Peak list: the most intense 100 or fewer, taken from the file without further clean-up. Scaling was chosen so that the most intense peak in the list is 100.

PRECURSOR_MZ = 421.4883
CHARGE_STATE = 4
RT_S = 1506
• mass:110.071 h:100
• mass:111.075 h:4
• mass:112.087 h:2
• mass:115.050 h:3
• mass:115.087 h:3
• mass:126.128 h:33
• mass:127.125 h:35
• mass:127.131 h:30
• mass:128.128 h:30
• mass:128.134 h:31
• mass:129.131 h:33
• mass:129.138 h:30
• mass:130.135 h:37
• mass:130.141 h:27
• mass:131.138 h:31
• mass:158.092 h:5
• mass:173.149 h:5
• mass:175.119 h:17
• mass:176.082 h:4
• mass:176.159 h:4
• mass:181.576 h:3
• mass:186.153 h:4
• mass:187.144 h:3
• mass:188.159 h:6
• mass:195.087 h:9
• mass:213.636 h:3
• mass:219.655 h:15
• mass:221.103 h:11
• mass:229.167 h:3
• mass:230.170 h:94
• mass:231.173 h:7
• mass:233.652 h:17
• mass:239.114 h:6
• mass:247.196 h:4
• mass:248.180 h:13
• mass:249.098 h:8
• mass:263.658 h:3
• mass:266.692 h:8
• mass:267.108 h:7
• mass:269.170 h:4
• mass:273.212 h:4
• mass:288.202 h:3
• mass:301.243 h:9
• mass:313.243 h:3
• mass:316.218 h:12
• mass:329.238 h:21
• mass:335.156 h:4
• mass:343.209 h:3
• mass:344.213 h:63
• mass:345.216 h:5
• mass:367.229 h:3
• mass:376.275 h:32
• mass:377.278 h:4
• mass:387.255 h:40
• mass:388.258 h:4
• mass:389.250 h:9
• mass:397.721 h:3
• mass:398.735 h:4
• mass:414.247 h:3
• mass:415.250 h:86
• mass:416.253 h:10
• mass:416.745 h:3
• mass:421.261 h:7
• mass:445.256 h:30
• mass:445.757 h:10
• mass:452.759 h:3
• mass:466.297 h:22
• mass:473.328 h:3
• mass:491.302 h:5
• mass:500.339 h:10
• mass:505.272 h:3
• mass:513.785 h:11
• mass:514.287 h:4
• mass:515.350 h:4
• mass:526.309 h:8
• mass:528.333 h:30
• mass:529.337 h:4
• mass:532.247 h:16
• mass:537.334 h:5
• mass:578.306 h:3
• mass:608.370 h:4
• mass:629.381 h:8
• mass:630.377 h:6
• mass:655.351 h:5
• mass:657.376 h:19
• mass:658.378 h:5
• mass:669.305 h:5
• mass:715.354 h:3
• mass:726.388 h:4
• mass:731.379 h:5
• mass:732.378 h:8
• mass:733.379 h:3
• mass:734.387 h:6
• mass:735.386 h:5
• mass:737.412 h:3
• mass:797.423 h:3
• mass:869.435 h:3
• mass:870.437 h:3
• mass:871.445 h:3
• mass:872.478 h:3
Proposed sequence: [TMT6plex]-NALEHGGQDRK[TMT6plex]
Confidence: 99%
Calculated mass: 1681.9266 Da | Error: -1.5 ppm | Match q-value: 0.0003 | Protein match: Serine/threonine-protein phosphatase 6 regulatory subunit 2 (Ppp6r2, Q8R3Q2) | Residues: 643-653 | Protein's organism: Mus musculus
Ion assignments:
ion	m/z
Imm-H	110.071
Imm-H 13C	111.075
Imm-R-17	112.087
int GG	115.050
tag reporter	126.128
tag reporter	127.125
tag reporter	127.131
tag reporter	128.128
tag reporter	128.134
tag reporter	129.131
tag reporter	129.138
tag reporter	130.135
tag reporter	130.141
tag reporter	131.138
int HG	195.087
intact tag	230.170
intact tag 13C	231.173
int EH-28	239.114
int EH-18	249.098
y2(2+)	266.692
int EH	267.108
a1	316.218
b1	344.213
b1 13C	345.216
y1	376.275
y1 13C	377.278
a2	387.255
a2 13C	388.258
b5(2+)	397.721
b2	415.250
b2 13C	416.253
y5(2+)	416.745
y6(2+)	445.256
y6(2+) 13C	445.757
a3	500.339
y7-17(2+)	505.272
y7(2+)	513.785
y7(2+) 13C	514.287
y2-17	515.350
b3	528.333
b3 13C	529.337
y8(2+)	578.306
a4	629.381
b4	657.376
b4 13C	658.378
y6-17	872.478

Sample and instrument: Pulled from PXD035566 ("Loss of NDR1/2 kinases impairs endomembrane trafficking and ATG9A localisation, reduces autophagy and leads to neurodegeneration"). The sample analysed here came from Mus musculus. Conditions of this sample: strain: C57BL/6J background; material: hippocampus; time: postnatal day 20; extract: total proteome (phospho-enrichment flow-through), high-pH reversed-phase fraction; tmt mix: 5 control and 5 Ndr1/2 double knockout hippocampi; fraction: high-pH fraction 4. The protease here was trypsin. MS instrument: Orbitrap Eclipse | fragmentation: HCD.